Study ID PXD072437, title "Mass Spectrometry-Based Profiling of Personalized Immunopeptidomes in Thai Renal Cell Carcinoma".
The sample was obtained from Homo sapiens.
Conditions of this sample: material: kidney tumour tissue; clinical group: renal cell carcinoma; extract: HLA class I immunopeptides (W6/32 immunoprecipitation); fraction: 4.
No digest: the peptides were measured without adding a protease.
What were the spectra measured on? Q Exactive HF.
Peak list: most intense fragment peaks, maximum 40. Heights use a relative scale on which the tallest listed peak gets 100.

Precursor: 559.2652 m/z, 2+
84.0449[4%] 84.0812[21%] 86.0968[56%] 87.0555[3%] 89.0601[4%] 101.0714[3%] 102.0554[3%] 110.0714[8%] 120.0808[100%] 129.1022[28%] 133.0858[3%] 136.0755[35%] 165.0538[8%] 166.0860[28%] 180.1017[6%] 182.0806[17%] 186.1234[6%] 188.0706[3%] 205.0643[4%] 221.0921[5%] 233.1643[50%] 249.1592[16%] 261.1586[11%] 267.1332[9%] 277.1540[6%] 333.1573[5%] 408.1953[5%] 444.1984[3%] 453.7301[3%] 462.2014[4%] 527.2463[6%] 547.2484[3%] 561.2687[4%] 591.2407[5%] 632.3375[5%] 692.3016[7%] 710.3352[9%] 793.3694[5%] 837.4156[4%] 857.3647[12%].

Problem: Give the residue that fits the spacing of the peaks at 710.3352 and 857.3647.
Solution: Subtraction gives 147.0295, which matches the residue mass of methionine (M) with oxidation (147.0354).

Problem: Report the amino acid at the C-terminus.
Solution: It is phenylalanine (F).

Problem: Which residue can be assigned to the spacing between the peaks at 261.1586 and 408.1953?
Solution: The spacing comes out at 147.0367. That corresponds to methionine (M) with oxidation, residue mass 147.0354.

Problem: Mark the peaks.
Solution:
120.0808: imm F
86.0968: imm L/I
233.1643: a2
166.0860: y1
84.0812: imm K-NH3
857.3647: y7
261.1586: b2
267.1332: y2
710.3352: y6
186.1234: internal-GK
333.1573: internal-M(ox)GK
793.3694: y7-CH4SO
408.1953: b3
205.0643: internal-M(ox)G
84.0449: imm E-H2O
462.2014: internal-M(ox)GKE
102.0554: imm E

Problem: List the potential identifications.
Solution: FLM(ox)GKEETF - 99%

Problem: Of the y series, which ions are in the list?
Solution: y1, y2, y6 and y7.

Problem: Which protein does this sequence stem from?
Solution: Sodium-coupled neutral amino acid symporter 1 (SLC38A1, Q9H2H9), residues 179 to 187.